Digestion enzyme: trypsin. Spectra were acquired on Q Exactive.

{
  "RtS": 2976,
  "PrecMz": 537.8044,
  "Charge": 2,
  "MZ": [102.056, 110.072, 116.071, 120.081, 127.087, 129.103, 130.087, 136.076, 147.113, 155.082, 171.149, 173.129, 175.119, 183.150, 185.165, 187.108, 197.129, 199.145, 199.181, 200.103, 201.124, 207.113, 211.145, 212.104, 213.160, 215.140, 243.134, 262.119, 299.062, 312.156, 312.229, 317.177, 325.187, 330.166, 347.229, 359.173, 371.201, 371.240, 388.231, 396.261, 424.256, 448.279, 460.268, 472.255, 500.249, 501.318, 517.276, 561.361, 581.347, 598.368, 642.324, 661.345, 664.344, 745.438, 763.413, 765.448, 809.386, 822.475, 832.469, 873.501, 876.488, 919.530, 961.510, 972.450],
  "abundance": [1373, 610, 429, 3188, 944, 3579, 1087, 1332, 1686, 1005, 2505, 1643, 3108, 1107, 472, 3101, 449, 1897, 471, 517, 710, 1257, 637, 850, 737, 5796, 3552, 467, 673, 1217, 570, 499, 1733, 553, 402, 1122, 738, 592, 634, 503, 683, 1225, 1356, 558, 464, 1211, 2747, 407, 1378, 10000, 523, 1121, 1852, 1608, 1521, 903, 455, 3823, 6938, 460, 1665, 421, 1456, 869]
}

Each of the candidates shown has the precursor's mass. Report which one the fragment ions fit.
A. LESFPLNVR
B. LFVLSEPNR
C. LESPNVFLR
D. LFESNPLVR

A, that is, LESFPLNVR. Totals of matched b and y ions: 9 for A, 2 for B, 6 for C and 3 for D.

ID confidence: 99%
Annotation:
- 175.119: y1
- 388.231: y3
- 501.318: y4
- 598.368: y5
- 745.438: y6
- 832.469: y7
- 961.510: y8
- 243.134: b2
- 330.166: b3
- 371.201: y3-NH3
- 581.347: y5-NH3
- 472.255: y8-H2O++
- 312.156: b3-H2O
- 215.140: a2
- 183.150: int. PL-CO
- 211.145: int. PL
- 325.187: int. PLN
- 424.256: int. PLNV
- 102.056: Imm-E
- 120.081: Imm-F
Probably co-isolated: GVPGGFITSIK/2 at m/z 538.31, with y1 147.113, y3 347.229, y4 448.279, y5 561.361, y7 765.448, y8 822.475, y9 919.530